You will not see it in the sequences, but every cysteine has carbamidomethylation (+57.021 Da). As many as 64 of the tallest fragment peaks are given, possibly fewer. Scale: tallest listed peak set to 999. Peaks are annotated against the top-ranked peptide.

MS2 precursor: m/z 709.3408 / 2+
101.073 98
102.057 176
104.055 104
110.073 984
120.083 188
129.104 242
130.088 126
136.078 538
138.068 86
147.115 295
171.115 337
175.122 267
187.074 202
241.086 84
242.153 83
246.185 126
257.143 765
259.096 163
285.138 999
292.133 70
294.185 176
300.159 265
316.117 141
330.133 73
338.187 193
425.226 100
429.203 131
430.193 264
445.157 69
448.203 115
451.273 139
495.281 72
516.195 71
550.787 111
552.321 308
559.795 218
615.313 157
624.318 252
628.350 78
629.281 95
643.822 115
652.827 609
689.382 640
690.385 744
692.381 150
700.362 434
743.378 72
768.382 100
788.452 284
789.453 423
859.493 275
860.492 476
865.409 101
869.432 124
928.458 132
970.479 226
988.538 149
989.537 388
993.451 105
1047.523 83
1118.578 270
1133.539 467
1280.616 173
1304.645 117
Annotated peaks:
101.07 → immonium Q
104.06 → immonium M
110.07 → immonium H
120.08 → immonium F
129.10 → y1-H2O
130.09 → y1-NH3
136.08 → immonium Y
147.12 → y1
257.14 → a2
285.14 → b2
294.19 → y2
425.23 → y3
430.19 → b3-H2O
448.20 → b3
768.38 → y7
869.43 → y8
970.48 → y9
993.45 → b9
1133.54 → y10
1280.62 → y11
Potential peptides:
- HFYTTGSAQMFK (high, 99%)
PTMs: none
Precursor error: +12.3 ppm
Explained intensity: 40%
Bonds covered: 8 of 11
Source protein: Glutamate racemase (racE, A0AAW9K1Q4)
Neutral mass: 1416.667 Da
Probably co-isolated: LGEEEAVHTLYR (2+, m/z 708.87): b2 171.12, y1 175.12, b3 300.16, y2 338.19, b4 429.20, y3 451.27, y4 552.32, b6 629.28, y5 689.38, y6 788.45, y7 859.49, y8 988.54

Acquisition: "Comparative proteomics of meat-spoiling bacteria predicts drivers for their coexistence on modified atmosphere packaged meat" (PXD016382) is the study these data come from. Conditions of this sample: material: bacterial cells; medium: meat simulation medium; time: exponential growth phase. The peptides come from proteins digested with trypsin. Mass spectrometer Q Exactive HF-X, fragmentation HCD.